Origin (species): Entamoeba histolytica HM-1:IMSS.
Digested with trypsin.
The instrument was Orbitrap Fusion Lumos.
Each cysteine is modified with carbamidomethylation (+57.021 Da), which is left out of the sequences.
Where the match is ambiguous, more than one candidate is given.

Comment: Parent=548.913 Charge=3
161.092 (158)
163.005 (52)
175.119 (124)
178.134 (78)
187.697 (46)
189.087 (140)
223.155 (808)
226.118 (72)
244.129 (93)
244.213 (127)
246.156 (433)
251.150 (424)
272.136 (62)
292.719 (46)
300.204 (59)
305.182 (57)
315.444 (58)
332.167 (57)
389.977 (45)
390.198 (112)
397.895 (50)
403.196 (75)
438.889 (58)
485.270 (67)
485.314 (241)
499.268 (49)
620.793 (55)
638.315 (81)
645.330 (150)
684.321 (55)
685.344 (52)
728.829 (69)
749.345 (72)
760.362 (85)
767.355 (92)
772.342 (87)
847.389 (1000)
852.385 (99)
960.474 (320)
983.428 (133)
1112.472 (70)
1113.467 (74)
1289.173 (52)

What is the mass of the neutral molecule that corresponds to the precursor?
M = (m/z − 1.00728) × 3 = 1643.717 Da.

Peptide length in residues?
It contains 14 residues.

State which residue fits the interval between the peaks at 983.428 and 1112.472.
Peak-to-peak difference 129.044; matches glutamate (E), residue mass 129.043.

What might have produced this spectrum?
TSTDKESEETFNEK
Conf.: near certain

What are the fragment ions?
161.092  a2
189.087  b2
390.198  y3
620.793  y10 2+
638.315  y5
728.829  y12 2+
767.355  y6
772.342  y13 2+
983.428  y8
1112.472  y9
1113.467  y9 isotope
Another precursor seems to contribute: HISDNGLDAR [z=2] - y1 175.119, y2 246.156, b2 251.150, y6 645.330, y7 760.362, y8 847.389, b8 852.385, y9 960.474